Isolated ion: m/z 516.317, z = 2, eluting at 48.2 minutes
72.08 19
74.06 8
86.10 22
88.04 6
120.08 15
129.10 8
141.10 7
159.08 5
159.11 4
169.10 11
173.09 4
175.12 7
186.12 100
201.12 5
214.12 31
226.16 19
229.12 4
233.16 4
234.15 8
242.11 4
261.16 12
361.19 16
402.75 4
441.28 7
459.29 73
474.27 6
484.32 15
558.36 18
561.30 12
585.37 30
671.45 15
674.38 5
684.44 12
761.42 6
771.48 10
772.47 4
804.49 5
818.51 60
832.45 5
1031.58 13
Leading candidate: NVFLVPKSK
Estimated confidence: confident, 99%
Mods: none
Explained intensity: 70%
Backbone bonds with an ion: 5 of 8
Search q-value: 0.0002
Source protein: Nuclear factor erythroid 2-related factor 2 (NFE2L2, Q16236)
Protein's organism: Homo sapiens
Interpreted peaks:
72.08 19 imm. V
74.06 8 n/a
86.10 22 imm. L/I
88.04 6 n/a
120.08 15 imm. F
129.10 8 y1-H2O
141.10 7 n/a
159.08 5 n/a
159.11 4 n/a
169.10 11 n/a
173.09 4 n/a
175.12 7 n/a
186.12 100 a2
201.12 5 n/a
214.12 31 b2
226.16 19 int PK
229.12 4 n/a
233.16 4 int FL-CO
234.15 8 y2
242.11 4 n/a
261.16 12 int FL
361.19 16 b3
402.75 4 n/a
441.28 7 y4-H2O
459.29 73 y4
474.27 6 b4
484.32 15 n/a
558.36 18 y5
561.30 12 n/a
585.37 30 n/a
671.45 15 y6
674.38 5 n/a
684.44 12 n/a
761.42 6 n/a
771.48 10 n/a
772.47 4 n/a
804.49 5 n/a
818.51 60 y7
832.45 5 n/a
1031.58 13 n/a

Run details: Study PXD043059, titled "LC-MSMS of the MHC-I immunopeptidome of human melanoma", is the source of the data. Source organism: Homo sapiens. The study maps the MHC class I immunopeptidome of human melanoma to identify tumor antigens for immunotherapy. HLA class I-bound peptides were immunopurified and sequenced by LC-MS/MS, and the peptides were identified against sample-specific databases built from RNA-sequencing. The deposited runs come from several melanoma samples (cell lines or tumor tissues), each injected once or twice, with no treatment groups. The sample: extract: MHC class I immunoprecipitated peptides. Protease: none. Run on orbitrap.